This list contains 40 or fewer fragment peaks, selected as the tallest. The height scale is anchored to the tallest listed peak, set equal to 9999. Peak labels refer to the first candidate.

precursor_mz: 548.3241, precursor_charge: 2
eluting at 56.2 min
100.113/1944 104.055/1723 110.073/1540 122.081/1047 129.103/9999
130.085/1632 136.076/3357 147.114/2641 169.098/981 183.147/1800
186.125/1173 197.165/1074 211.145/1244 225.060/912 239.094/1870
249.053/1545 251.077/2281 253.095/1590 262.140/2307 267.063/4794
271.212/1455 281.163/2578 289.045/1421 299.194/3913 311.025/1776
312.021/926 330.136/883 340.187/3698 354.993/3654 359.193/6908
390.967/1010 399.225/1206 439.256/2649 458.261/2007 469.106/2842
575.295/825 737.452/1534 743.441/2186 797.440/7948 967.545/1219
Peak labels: 129.103 (y1-H2O), 797.440 (y7), 359.193 (y3), 340.187 (int PIE), 439.256 (int PIEV), 147.114 (y1), 262.140 (y2), 458.261 (y4), 130.085 (y1-NH3), 737.452 (b7), 271.212 (a3), 967.545 (y9), 399.225 (y7++), 186.125 (b2), 169.098 (b2-NH3)
Candidate: KGIPIEVPDK
Conf.: 0.99
Mods: none
Elemental formula: C50H86N12O15
Mass error: +0.1 ppm
Matched intensity: 49%
Bonds covered: 7 of 9
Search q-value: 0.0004
Residues the ladder does not order: P4-E6

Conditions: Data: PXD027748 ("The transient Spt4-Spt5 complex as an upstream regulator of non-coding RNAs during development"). Material from Paramecium tetraurelia was analysed. Experimental condition: material: whole-cell extract; time: beginning of sexual cycle (meiosis); medium: WGP medium, then starved; extract: anti-FLAG immunoprecipitate. Enzyme: trypsin. Instrument of acquisition: Q Exactive.